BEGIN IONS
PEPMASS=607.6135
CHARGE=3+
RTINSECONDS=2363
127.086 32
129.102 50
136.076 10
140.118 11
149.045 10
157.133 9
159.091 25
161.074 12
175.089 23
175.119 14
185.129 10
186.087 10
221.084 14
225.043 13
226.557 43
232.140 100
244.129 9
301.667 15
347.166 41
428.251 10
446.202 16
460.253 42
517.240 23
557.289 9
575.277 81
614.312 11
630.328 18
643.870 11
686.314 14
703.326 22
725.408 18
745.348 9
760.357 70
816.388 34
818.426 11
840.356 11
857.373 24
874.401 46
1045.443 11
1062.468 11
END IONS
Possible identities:
#1 AMKDAIEGMNGQDLDGR, 99%
Monoisotopic mass: 1819.8193 Da
Error: -0.3 ppm
Bond coverage: 13 of 16
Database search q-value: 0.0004
Order not shown by the fragments: A1-D4
Fragment ions: 232.140 -> y2 | 575.277 -> y5 | 760.357 -> y7 | 874.401 -> y8 | 460.253 -> y4 | 347.166 -> y3 | 816.388 -> b8 | 857.373 -> y8-17 | 175.089 -> a2 | 517.240 -> b5 | 703.326 -> y6 | 630.328 -> b6 | 446.202 -> b4 | 175.119 -> y1 | 686.314 -> y6-17 | 1062.468 -> y10 | 1045.443 -> y10-17 | 186.087 -> int. GQ | 428.251 -> int. KDAI | 185.129 -> int. AI | 157.133 -> int. AI-28 | 244.129 -> int. KD

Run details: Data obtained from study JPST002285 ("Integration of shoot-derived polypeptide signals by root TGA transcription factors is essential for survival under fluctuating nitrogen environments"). The biological material was derived from Arabidopsis thaliana. The study asks how root TGA1 and TGA4 transcription factors integrate shoot-derived nitrogen deficiency signals (CEPD1, CEPD2, CEPDL2) and sufficiency signals (GrxS1-S8) to regulate high-affinity nitrate uptake in Arabidopsis. Digestion of the proteins employed trypsin. Recorded with HCD fragmentation (instrument: Orbitrap Exploris 480).